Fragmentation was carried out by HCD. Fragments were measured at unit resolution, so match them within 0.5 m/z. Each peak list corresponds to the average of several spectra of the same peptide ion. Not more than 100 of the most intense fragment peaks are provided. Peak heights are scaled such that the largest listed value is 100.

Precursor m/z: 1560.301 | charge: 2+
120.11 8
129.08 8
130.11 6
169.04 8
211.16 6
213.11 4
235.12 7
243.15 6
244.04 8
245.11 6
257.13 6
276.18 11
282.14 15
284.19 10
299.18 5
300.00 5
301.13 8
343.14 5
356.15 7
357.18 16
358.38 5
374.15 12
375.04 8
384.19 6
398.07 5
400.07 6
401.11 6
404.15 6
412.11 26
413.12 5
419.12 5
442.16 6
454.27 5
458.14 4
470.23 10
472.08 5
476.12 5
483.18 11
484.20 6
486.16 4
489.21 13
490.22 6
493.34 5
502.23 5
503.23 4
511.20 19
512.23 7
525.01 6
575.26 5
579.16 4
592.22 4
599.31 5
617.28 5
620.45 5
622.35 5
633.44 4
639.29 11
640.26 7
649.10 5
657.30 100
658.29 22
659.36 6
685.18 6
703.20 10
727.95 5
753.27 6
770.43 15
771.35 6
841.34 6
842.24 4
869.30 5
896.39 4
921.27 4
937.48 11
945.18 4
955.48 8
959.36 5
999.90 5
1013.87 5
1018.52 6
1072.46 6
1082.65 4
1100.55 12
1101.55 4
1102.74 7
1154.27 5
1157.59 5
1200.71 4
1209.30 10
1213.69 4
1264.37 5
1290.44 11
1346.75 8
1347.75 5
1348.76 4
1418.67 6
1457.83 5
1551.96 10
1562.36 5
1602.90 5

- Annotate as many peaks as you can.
  y3 374.15, y4 489.21, y6 657.30, y7 770.43, y8 841.34, y9 955.48, y12 1290.44, y13 1418.67, y21++ 1209.30, b5 575.26, b6 703.20, b8 937.48, b9 1100.55, b10 1213.69, b13 1602.90, y1-H2O 129.08, y3-H2O 356.15, y3-NH3 357.18, y6-H2O 639.29, y7-NH3 753.27, b3-H2O 282.14, a4 419.12, a9 1072.46, imm. F 120.11, y6 M+1 658.29, y7 M+1 771.35, y8 M+1 842.24, b9 M+1 1101.55

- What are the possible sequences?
  1. VTVFQQPHYLQNFVQSTFNALPADQVK [99%]

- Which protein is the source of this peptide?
  Phosphoglucomutase, cytoplasmic 2 (P93805), residues 28 to 54.

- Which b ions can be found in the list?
  b5, b6, b8, b9, b10 and b13.